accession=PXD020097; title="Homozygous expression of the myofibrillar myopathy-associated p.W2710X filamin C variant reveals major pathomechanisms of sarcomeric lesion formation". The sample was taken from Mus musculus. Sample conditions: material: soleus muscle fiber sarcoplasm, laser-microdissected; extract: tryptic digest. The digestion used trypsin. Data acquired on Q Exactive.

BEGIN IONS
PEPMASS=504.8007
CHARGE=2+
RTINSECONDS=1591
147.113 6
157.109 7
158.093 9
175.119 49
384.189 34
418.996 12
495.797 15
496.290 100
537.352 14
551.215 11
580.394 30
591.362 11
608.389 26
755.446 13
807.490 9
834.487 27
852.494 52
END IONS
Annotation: {"y1": 175.12, "y7": 755.45, "y8": 852.49, "b5": 537.35, "b6": 608.39, "b8": 834.49, "y1-18": 157.11, "y1-17": 158.09, "y3-17": 384.19, "b6-17": 591.36, "a6": 580.39, "prec-18(2+)": 495.80, "prec-17(2+)": 496.29}
Shortlist:
#1 RPGLLAPER (confidence 0.99)
Calculated mass: 1007.5876 Da
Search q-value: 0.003
Observed mass: 1007.587 Da
Order taken from the database: G3-L5, P7-E8